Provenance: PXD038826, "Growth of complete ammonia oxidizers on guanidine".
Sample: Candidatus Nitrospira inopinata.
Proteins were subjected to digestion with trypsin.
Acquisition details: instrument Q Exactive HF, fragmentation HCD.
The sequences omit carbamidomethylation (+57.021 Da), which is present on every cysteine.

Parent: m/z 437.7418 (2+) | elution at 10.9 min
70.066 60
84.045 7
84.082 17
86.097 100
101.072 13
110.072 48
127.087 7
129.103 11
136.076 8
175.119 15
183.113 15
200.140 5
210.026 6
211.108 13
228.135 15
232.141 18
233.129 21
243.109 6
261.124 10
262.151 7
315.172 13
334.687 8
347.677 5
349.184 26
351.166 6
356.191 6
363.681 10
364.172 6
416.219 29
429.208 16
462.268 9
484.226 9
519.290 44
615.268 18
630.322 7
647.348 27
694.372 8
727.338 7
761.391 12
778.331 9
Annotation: 175.12 y1 | 262.15 y2 | 349.18 y3 | 462.27 y4 | 519.29 y5 | 647.35 y6 | 761.39 y7 | 228.14 b2 | 356.19 b3 | 630.32 y6-NH3 | 315.17 y6-H2O++ | 211.11 b2-NH3 | 200.14 a2 | 243.11 internal NQ | 84.05 Q-NH3 immonium | 86.10 L/I immonium | 101.07 Q immonium
Plausible peptides:
  LNQGLSSR (99%)
Modified residues: none
Elemental formula: C35H63N13O13
Monoisotopic mass: 873.4668 Da
Cleavages seen: 7 of 7
Protein: Outer membrane protein OprM (oprM, A0A0S4KS28)
Taxon: Candidatus Nitrospira
Residues whose order the peaks leave open: none